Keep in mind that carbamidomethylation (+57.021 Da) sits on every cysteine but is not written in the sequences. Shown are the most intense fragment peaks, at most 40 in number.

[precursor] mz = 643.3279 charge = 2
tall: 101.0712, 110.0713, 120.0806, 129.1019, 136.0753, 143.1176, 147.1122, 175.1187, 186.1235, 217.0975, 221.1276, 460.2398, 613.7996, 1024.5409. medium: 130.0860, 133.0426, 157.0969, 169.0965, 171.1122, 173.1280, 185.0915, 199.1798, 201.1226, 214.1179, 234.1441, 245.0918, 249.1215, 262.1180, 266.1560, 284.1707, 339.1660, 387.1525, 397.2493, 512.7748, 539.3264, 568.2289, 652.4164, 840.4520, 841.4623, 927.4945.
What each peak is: immonium H (110.0713), immonium F (120.0806), y1-H2O (129.1019), y1-NH3 (130.0860), y1 (147.1122), b2-NH3 (245.0918), b2 (262.1180), y2 (284.1707), internal PSSD (387.1525), y3 (397.2493), y10^2+ (512.7748), y5 (539.3264), y8 (840.4520), y9 (927.4945), y10 (1024.5409)
Candidate sequences:
#1 FNPSSDVAALHK [confident]
Modified residues: none
Molecular formula: C57H88N16O18
Theoretical neutral mass: 1284.6463 Da
Precursor mass error: -3.9 ppm
Bonds covered: 7 of 11
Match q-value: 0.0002
Measured neutral mass: 1284.641 Da
Cleavage: one end was not made by the enzyme

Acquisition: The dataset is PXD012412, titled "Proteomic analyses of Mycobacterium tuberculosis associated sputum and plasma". Species listed for the study: Mycobacterium tuberculosis and Homo sapiens. Cleavage enzyme: trypsin. Mass spectrometer: Q Exactive. Fragmentation method: HCD.